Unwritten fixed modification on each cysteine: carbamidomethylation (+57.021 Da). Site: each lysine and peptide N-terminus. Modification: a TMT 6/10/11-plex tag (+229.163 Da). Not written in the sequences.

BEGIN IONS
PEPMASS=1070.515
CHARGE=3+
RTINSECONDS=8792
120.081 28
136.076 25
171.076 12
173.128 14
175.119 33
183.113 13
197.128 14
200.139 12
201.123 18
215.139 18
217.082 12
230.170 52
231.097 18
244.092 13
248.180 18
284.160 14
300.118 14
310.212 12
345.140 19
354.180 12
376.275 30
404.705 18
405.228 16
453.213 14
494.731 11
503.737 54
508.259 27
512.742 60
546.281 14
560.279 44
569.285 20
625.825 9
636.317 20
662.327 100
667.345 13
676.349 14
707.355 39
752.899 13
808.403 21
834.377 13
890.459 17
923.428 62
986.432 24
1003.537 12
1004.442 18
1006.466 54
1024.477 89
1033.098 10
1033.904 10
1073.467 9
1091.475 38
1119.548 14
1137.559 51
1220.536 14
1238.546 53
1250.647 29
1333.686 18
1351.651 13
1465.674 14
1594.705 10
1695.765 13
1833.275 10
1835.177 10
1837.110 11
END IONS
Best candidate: YDQATDTILTVTENIFSSM[Oxidation]GDAGEMVR
Confidence: probable
Lower-ranked matches: none close
Explained intensity: 64%; Bond coverage: 12 of 26; Precursor neutral mass: 3208.523 Da; Order taken from the database: Y1-D2, T10-M19, G20-D21, A22-E24, M25-V26
Peak identities:
- 120.081: imm. F
- 136.076: imm. Y
- 173.128: internal-TV-CO
- 175.119: y(1)
- 183.113: internal-TV-H2O
- 197.128: internal-TI-H2O
- 201.123: internal-TV
- 215.139: internal-TI
- 217.082: internal-TD
- 230.170: cleaved tag
- 231.097: internal-TE
- 244.092: internal-DQ
- 345.140: internal-TEN
- 405.228: y(3)
- 508.259: b(2)
- 636.317: b(3)
- 662.327: y(6)
- 707.355: b(4)
- 808.403: b(5)
- 834.377: y(8)
- 923.428: b(6)
- 1004.442: y(10)-CH4SO
- 1006.466: b(7)-H2O
- 1024.477: b(7)
- 1091.475: y(11)-CH4SO
- 1119.548: b(8)-H2O
- 1137.559: b(8)
- 1238.546: y(12)-CH4SO
- 1250.647: b(9)
- 1333.686: b(10)-H2O
- 1465.674: y(14)-CH4SO
- 1594.705: y(15)-CH4SO
- 1695.765: y(16)-CH4SO

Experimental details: The sample was taken from Mus musculus. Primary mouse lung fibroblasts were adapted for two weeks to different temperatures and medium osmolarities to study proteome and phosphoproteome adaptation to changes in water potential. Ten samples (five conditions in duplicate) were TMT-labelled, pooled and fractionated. Conditions of this sample: material: primary lung fibroblasts; tmt channels: control, hypoosmotic, hyperosmotic, low temperature, high temperature (duplicates) mixed in one run. Digestion: trypsin. Instrument: Q Exactive; fragmentation: HCD.